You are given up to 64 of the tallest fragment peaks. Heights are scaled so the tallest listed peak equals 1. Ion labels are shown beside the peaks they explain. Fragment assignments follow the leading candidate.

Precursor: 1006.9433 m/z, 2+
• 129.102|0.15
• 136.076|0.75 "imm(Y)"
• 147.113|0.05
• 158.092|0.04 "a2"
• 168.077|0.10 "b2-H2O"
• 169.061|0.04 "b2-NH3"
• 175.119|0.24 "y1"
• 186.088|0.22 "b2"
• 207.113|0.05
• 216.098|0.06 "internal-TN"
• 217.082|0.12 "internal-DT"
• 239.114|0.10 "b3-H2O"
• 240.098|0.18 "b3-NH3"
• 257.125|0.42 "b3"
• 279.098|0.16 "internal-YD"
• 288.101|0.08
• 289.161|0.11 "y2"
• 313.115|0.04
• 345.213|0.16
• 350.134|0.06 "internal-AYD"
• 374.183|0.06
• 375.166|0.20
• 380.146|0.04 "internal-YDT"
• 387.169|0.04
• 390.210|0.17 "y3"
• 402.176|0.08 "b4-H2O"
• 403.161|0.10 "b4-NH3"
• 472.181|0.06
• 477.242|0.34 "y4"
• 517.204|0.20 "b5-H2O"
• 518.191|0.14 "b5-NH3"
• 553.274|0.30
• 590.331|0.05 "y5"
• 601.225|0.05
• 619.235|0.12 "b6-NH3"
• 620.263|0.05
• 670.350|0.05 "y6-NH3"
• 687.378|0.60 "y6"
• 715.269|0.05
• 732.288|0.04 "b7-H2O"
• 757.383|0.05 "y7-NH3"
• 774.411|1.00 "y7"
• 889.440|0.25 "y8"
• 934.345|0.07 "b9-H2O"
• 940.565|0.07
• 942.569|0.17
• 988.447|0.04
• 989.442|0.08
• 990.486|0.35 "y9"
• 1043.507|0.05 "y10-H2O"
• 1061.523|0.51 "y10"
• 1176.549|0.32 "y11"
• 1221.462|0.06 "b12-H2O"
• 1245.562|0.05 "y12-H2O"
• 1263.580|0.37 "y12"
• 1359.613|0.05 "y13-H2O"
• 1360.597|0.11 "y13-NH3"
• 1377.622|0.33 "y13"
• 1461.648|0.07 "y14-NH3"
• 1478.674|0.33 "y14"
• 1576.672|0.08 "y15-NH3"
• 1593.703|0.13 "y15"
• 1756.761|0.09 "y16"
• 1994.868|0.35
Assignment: QGAYDTNSDATDSPLSTNR
Estimated probability: 99%
Mods: none
Chemical formula: C80H125N25O36
Precursor mass error: +0.1 ppm
Intensity explained: 81%
Cleavages seen: 17 of 18
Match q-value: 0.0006
Protein: GATOR complex protein Iml1 isoform X1 (LOC118267237, A0A9R0E3W5)
Position in protein: 530-548
Taxon: Spodoptera frugiperda
Order not fixed by the main ion series: Q1-G2

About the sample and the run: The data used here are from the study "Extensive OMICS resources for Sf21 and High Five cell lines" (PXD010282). The study covers Spodoptera frugiperda and Trichoplusia ni. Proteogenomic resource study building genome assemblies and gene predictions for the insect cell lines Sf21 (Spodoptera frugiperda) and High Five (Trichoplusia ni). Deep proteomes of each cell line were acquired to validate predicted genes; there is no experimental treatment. Proteolysis was carried out with trypsin. Fragment peaks have been charge-reduced to 1+ wherever their charge could be determined.